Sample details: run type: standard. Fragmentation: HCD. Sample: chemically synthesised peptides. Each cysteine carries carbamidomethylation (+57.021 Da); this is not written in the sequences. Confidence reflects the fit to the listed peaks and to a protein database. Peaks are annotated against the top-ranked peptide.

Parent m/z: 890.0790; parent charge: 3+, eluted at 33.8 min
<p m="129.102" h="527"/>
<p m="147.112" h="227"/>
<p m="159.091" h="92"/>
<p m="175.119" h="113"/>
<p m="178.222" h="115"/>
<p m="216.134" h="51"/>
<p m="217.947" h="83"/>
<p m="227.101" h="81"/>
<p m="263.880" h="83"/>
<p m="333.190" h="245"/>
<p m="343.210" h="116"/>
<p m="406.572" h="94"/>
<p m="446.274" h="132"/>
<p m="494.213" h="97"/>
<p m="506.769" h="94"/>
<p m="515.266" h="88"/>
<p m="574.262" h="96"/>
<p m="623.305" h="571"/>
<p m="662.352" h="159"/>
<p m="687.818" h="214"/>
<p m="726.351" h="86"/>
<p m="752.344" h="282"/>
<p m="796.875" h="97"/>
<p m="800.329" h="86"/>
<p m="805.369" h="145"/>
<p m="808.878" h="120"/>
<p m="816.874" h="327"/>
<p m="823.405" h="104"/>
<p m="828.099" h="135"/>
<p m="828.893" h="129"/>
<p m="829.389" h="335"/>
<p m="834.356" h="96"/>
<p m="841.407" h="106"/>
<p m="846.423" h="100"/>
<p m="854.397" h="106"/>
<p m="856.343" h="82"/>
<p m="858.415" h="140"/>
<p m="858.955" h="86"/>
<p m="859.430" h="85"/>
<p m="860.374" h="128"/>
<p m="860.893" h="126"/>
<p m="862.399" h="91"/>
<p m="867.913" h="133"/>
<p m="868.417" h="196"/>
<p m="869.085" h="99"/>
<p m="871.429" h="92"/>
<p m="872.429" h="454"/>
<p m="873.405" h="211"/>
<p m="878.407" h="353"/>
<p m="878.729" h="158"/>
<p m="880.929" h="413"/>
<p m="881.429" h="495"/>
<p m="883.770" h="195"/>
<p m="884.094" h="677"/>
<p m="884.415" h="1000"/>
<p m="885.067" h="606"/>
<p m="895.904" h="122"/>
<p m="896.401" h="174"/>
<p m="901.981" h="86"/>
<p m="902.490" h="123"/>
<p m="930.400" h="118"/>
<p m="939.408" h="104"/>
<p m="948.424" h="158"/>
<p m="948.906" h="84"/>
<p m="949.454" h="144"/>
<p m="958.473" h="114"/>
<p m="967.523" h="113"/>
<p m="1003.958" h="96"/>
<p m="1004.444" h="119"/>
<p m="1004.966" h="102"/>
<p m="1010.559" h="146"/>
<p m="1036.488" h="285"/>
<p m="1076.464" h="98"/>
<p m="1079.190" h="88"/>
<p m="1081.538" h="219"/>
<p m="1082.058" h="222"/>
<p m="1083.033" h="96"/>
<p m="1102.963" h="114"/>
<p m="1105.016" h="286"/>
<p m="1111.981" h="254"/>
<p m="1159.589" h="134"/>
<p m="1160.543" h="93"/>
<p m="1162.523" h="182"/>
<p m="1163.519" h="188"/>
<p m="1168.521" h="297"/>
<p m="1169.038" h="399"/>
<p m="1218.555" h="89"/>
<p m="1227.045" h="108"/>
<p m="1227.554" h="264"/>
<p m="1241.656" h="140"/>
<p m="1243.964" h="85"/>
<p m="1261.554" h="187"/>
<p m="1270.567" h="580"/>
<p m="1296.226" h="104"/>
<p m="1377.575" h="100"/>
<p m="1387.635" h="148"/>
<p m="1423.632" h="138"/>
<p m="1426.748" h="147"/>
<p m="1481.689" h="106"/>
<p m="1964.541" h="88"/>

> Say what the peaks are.
147.112 is y1, 333.190 is y2, 446.274 is y3, 662.352 is y5, 949.454 is y8, 1036.488 is y9, 1423.632 is y12, 948.424 is y16 2+, 1004.966 is y17 2+, 1105.016 is y19 2+, 1162.523 is y20 2+, 1227.045 is y21 2+, 1270.567 is y22 2+, 216.134 is b2, 623.305 is b11 2+, 687.818 is b12 2+, 752.344 is b13 2+, 816.874 is b14 2+, 860.374 is b15 2+, 895.904 is b16 2+, 939.408 is b17 2+, 1003.958 is b18 2+, 1111.981 is b20 2+, 1168.521 is b21 2+, 1261.554 is b22 2+, 129.102 is y1-H2O, 574.262 is y10-H2O 2+, 1218.555 is y21-NH3 2+, 930.400 is b17-H2O 2+, 1102.963 is b20-H2O 2+, 884.415 is prec-NH3 3+, 159.091 is immonium W, 896.401 is b16 2+ iso1, 1227.554 is y21 2+ iso1

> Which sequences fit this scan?
1. KSEDSLLRNSDEEESASESELWK [very high]

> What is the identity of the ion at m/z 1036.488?
The identity of the m/z 1036.488 peak is y9: the last 9 residues (SASESELWK), charge 1+.

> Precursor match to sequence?
The calculated m/z is 890.0789, so the error is +0.2 ppm.

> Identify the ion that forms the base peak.
The ion observed at m/z 884.415 is prec-NH3 3+. It represents the whole peptide after loss of ammonia.